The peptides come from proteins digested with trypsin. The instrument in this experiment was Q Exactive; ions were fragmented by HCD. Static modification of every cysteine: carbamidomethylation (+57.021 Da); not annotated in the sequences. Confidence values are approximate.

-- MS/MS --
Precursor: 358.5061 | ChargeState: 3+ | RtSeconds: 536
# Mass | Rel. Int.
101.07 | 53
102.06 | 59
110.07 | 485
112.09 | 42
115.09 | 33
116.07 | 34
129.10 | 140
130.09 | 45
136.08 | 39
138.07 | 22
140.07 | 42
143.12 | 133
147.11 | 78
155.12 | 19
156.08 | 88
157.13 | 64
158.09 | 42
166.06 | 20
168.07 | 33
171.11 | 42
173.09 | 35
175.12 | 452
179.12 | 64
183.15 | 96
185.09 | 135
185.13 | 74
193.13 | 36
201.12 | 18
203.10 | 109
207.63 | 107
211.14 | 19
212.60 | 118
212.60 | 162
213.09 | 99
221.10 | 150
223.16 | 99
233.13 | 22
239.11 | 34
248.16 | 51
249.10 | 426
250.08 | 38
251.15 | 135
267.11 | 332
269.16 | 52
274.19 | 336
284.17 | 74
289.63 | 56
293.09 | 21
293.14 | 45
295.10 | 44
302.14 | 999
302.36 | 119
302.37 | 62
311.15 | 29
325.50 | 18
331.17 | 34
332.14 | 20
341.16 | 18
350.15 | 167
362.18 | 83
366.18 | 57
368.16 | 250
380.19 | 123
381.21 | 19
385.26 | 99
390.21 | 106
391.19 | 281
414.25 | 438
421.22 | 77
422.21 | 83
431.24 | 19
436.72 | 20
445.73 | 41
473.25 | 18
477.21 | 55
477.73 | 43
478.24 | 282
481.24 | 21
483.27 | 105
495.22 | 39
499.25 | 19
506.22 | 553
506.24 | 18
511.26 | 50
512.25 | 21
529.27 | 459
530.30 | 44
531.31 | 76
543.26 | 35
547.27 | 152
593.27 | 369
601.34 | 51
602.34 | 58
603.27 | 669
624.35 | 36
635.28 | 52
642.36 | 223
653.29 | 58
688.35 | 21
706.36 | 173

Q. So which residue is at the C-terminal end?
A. Arginine, written R.

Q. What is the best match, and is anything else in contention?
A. TEHLN[Deamidated]GM[Oxidation]VR - 0.99

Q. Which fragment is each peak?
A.
Imm-H 110.07
y5-CH4SO+ 529.27
y1+ 175.12
y4-CH4SO+ 414.25
y5+ 593.27
y2+ 274.19
y4+ 478.24
b3+ 368.16
y6-CH4SO+ 642.36
y6+ 706.36
b3-H2O+ 350.15
internal-EHL 380.19
a2+ 203.10
y7-CH4SO++ 390.21
b2-H2O+ 213.09
internal-EHL-H2O 362.18
y7++ 422.21
y3+ 421.22
Imm-E 102.06
b6+ 653.29
internal-HLN[Deamidated] 366.18
b5-H2O++ 289.63
b6-H2O+ 635.28
y8-H2O++ 477.73
Imm-R-NH3 112.09
y1-NH3+ 158.09
internal-EHLN[Deamidated] 495.22
b4+ 481.24

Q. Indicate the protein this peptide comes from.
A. SPOR domain-containing protein (JBJ86_09655, A0AAN5T0Z7), residues 220 to 228; the same sequence is also encoded elsewhere (other genes: 4).

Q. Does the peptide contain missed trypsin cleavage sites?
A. Count: 0.

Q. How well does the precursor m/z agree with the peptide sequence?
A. Calc. m/z 358.5063, error -0.6 ppm.